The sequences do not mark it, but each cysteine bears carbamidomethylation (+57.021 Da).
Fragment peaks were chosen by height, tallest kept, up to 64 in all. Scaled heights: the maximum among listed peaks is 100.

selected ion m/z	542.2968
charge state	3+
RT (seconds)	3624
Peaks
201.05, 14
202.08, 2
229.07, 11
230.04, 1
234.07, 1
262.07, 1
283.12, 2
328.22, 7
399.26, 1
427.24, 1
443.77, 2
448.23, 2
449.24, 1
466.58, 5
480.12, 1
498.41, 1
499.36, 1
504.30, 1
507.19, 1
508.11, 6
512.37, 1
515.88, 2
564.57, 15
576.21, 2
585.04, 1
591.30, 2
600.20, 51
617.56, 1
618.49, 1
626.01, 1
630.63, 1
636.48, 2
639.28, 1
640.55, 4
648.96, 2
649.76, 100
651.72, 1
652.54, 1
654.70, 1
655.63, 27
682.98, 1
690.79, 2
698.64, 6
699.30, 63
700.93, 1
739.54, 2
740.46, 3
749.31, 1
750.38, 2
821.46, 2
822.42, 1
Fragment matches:
508.11 y8^2
564.57 y9^2 +L
600.20 y10^2 +A
649.76 y11^2 +V
699.30 y12^2 +V
466.58 y12^3
229.07 b2 +DL
328.22 b3 +V
448.23 b8^2
640.55 y11-H2O^2
201.05 a2
Call: DLVVALQRTSTRHE (prob. 0.99)
Protein match: Plasma membrane ATPase 1 (pma1, P09627)
Observed mass: 1623.869 Da
Order not shown by the fragments: D1-L2, Q7-R8, T9-E14

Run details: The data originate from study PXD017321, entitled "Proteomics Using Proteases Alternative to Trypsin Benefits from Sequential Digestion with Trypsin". Sampled organism(s): Schizosaccharomyces pombe OY26. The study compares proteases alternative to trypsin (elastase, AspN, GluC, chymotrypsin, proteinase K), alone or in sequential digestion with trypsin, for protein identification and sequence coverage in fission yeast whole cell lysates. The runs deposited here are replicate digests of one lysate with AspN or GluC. Experimental condition: strain: oy26; material: whole cell lysate; extract: in-gel digest with GluC. For digestion, Glu-C was used. Note that the data were acquired on LTQ Orbitrap Elite with CID fragmentation. Expect fragment mass errors of up to 0.5 m/z.